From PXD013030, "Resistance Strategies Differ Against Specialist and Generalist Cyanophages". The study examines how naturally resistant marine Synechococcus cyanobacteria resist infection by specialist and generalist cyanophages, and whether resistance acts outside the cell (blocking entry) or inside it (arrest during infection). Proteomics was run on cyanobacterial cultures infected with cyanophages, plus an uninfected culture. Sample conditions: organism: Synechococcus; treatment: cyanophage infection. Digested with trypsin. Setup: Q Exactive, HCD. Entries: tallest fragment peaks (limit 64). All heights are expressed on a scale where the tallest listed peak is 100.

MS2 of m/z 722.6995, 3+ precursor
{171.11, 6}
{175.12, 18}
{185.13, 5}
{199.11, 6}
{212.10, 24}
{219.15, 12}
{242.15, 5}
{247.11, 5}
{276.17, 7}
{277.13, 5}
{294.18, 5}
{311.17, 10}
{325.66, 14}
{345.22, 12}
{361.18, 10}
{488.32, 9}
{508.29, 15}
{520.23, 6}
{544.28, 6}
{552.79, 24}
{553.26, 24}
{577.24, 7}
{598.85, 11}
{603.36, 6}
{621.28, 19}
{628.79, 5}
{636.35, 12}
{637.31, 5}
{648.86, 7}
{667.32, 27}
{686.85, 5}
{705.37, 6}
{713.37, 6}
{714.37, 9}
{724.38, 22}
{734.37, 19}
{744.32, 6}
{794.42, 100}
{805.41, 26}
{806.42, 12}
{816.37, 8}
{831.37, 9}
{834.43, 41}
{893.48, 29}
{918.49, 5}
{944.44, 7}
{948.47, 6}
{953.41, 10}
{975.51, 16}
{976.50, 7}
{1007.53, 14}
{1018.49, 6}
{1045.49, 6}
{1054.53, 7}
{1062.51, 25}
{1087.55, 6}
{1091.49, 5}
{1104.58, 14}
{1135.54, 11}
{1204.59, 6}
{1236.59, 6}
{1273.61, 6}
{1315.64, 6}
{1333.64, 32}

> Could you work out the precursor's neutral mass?
From (m/z − 1.00728) × 3 we get 2165.077 Da.

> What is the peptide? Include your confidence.
VFKLN[+0.9840]TDENPNVASQYGIR - high, 95%

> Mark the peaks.
171.11 is VA internal, 175.12 is y1, 212.10 is NP internal, 219.15 is a2, 276.17 is FK internal, 311.17 is PNV internal, 345.22 is y3, 488.32 is b4, 508.29 is y4, 544.28 is y10-NH3²⁺, 552.79 is y10²⁺, 603.36 is b5, 628.79 is b11-NH3²⁺, 636.35 is y5, 637.31 is b11²⁺, 686.85 is b12²⁺, 705.37 is y6-H2O, 794.42 is y7, 831.37 is y15-NH3²⁺, 893.48 is y8, 948.47 is b8, 1007.53 is y9, 1045.49 is b9-NH3, 1062.51 is b9, 1087.55 is y10-NH3, 1104.58 is y10, 1273.61 is b11

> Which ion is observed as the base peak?
mz=794.42; ion=y7; description=the last 7 residues (ASQYGIR), charge 1+

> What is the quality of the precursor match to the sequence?
That is an error of +0.6 ppm, since the calculated m/z is 722.6990.